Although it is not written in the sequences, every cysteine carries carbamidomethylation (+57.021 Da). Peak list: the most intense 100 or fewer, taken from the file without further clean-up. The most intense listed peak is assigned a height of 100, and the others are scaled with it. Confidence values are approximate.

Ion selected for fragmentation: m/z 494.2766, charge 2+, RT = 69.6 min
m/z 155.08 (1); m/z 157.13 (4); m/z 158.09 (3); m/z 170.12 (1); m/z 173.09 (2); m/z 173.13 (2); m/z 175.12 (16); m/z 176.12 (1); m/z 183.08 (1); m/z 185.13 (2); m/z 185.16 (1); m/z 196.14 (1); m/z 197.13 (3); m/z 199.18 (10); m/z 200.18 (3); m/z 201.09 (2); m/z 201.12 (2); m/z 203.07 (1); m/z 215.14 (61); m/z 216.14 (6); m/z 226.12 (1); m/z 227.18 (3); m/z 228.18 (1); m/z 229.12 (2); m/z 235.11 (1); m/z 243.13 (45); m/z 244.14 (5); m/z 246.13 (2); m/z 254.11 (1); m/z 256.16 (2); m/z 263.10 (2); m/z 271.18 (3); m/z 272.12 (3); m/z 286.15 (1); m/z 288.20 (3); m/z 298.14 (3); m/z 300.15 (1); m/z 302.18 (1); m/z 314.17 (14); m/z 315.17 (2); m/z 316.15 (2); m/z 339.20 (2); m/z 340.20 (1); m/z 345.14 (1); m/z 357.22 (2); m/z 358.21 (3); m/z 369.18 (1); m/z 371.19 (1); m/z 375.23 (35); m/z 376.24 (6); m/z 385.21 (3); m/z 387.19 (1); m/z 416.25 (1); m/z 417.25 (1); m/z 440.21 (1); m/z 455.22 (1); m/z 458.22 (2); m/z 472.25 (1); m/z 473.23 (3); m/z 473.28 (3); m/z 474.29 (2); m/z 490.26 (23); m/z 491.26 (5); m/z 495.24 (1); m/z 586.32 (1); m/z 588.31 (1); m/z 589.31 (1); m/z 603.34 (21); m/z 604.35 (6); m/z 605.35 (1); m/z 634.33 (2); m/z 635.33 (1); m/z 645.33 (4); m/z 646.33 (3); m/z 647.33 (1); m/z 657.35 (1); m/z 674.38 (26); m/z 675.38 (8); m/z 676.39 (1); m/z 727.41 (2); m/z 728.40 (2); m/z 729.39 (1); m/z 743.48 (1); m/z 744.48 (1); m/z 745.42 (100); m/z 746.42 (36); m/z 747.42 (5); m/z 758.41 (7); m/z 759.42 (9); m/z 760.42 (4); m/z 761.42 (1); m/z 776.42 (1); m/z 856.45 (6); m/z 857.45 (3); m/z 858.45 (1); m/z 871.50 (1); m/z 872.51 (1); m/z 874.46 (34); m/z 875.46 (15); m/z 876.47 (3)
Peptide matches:
- IEAAIDSLR (confidence 99%)
Modified residues: none; Elemental formula: C42H74N12O15; Precursor error: -1.0 ppm; Cleavages seen: 8 of 8; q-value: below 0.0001; Measured neutral mass: 986.539 Da
Assigned peaks: 157.13: AI-CO internal; 158.09: y1-NH3; 173.09: EA-CO internal; 173.13: SL-CO internal; 175.12: y1; 176.12: y1 isotope; 183.08: EA-H2O internal; 185.13: AI internal; 201.09: EA internal; 201.12: SL internal; 203.07: DS internal; 215.14: a2; 216.14: a2 isotope; 229.12: ID internal; 243.13: b2; 244.14: b2 isotope; 254.11: EAA-H2O internal; 256.16: AAI internal; 271.18: y2-NH3; 272.12: EAA internal; 288.20: y2; 298.14: IDS-H2O internal; 300.15: AID internal; 302.18: y5++; 314.17: b3; 315.17: b3 isotope; 316.15: IDS internal; 358.21: y3-NH3; 371.19: AAID internal; 375.23: y3; 376.24: y3 isotope; 385.21: b4; 387.19: AIDS internal; 472.25: y4-H2O; 473.23: y4-NH3; 490.26: y4; 491.26: y4 isotope; 586.32: y5-NH3; 603.34: y5; 604.35: y5 isotope; 605.35: y5 2nd isotope; 657.35: y6-NH3; 674.38: y6; 675.38: y6 isotope; 676.39: y6 2nd isotope; 727.41: y7-H2O; 728.40: y7-NH3; 745.42: y7; 746.42: y7 isotope; 747.42: y7 2nd isotope; 856.45: y8-H2O; 857.45: y8-H2O isotope; 858.45: y8-H2O 2nd isotope; 874.46: y8; 875.46: y8 isotope; 876.47: y8 2nd isotope
Likely also present: LILGDAVQR, 2+, precursor 492.80. Ions: 227.18: b2; 473.28: y4; 588.31: y5; 645.33: y6; 758.41: y7; 871.50: y8

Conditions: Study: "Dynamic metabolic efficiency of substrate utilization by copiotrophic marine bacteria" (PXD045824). The study's record names Alteromonas macleodii and Ruegeria pomeroyi DSS-3. The sample: strain: DSS-3; material: cells; medium: acetate. Digested with trypsin. Spectrometer: Orbitrap Fusion.